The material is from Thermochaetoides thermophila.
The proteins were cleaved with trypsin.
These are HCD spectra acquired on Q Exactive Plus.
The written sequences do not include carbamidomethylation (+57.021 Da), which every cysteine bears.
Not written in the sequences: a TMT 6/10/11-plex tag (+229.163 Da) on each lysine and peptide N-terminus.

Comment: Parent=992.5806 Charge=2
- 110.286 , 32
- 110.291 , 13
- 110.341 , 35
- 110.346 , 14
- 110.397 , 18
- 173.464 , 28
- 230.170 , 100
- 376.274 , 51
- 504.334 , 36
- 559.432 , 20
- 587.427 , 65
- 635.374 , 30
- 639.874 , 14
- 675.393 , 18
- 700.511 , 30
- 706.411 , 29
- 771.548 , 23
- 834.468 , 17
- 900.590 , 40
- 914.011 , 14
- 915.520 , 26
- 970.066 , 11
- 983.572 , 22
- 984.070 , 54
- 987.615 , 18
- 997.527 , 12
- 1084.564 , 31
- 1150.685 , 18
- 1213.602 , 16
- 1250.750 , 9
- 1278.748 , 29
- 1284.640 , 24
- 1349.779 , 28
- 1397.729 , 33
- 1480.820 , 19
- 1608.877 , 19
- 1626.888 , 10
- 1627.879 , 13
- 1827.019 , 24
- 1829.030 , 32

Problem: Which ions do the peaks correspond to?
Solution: 376.274 [y1]; 504.334 [y2]; 635.374 [y3]; 706.411 [y4]; 834.468 [y5]; 997.527 [y6]; 1084.564 [y7]; 1213.602 [y8]; 1284.640 [y9]; 1397.729 [y10]; 587.427 [b1]; 700.511 [b2]; 771.548 [b3]; 900.590 [b4]; 987.615 [b5]; 1150.685 [b6]; 1278.748 [b7]; 639.874 [b7 2+]; 1349.779 [b8]; 675.393 [b8 2+]; 1480.820 [b9]; 1608.877 [b10]; 559.432 [a1]; 1250.750 [a7]; 983.572 [p-H2O 2+]; 984.070 [p-NH3 2+]; 230.170 [tag ion]

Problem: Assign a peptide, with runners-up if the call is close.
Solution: KLAESYQAMQK (confidence 99%)